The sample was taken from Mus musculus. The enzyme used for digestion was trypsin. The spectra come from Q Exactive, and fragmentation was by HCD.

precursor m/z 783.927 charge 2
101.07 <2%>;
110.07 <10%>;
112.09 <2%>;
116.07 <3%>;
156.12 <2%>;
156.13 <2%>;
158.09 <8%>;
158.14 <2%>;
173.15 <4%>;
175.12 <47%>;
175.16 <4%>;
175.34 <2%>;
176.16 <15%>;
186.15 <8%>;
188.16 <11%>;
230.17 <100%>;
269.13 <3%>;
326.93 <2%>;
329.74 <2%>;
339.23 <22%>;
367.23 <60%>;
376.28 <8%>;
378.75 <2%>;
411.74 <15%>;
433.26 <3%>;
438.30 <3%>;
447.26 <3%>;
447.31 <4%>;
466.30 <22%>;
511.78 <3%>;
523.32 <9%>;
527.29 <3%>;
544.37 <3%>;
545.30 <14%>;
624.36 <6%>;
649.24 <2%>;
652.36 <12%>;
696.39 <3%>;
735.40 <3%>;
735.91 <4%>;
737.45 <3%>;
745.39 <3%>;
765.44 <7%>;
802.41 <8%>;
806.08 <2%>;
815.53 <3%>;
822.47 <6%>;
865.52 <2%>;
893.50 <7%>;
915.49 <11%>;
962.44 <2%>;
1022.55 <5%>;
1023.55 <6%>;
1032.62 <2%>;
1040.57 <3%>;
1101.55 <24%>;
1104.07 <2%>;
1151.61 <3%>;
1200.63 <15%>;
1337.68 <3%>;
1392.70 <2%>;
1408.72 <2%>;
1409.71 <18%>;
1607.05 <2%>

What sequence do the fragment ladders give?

The precursor appears at m/z 783.927 with charge 2+; its neutral mass is 1565.839 Da.

Starting from water plus a proton (19.018), the y series reads from the C-terminus:
y1 175.12: +156.10 = R
y? 545.30: +370.18 = a gap, not read here
y? 745.39: +200.09 = a mass that would fit A + E
y? 802.41: +57.02 = G
y? 915.49: +113.08 = L/I
y? 1101.55: +186.06 = a mass that would fit W, or A + D, or E + G
y? 1200.63: +99.08 = V
From the last y ion to the intact peptide (MH+): 366.22 = H with the terminal +229.16

With a proton (1.007) as the starting point, the b ladder from the N-terminus reads:
b1 367.23: +366.22 = H with the terminal +229.16
b2 466.30: +99.07 = V
b3 523.32: +57.02 = G
b4 652.36: +129.04 = E
b5 765.44: +113.08 = L/I
b6 822.47: +57.03 = G
b7 893.50: +71.03 = A
b8 1022.55: +129.05 = E

The steps fix (+229.16)-HVGELGAE(370.18 Da)R, where a mass stands for residues that they leave open. Read L as L or I.

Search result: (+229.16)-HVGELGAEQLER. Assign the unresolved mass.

370.18 Da is QLE, whose residues add up to 370.185.
Total: 1565.836 Da calculated, 1565.839 Da from the precursor.

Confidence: very strong, 99%
What each peak is: imm Q (101.07) | imm H (110.07) | imm R-NH3 (112.09) | y1-NH3 (158.09) | y1 (175.12) | tag ion (230.17) | a1 (339.23) | b1 (367.23) | b6++ (411.74) | a2 (438.30) | b7++ (447.26) | b2 (466.30) | b8++ (511.78) | b3 (523.32) | y4-H2O (527.29) | y4 (545.30) | a4 (624.36) | b4 (652.36) | a5 (737.45) | y6 (745.39) | b5 (765.44) | y7 (802.41) | b6 (822.47) | a7 (865.52) | b7 (893.50) | y8 (915.49) | b8 (1022.55) | b8 M+1 (1023.55) | y10 (1101.55) | y11 (1200.63)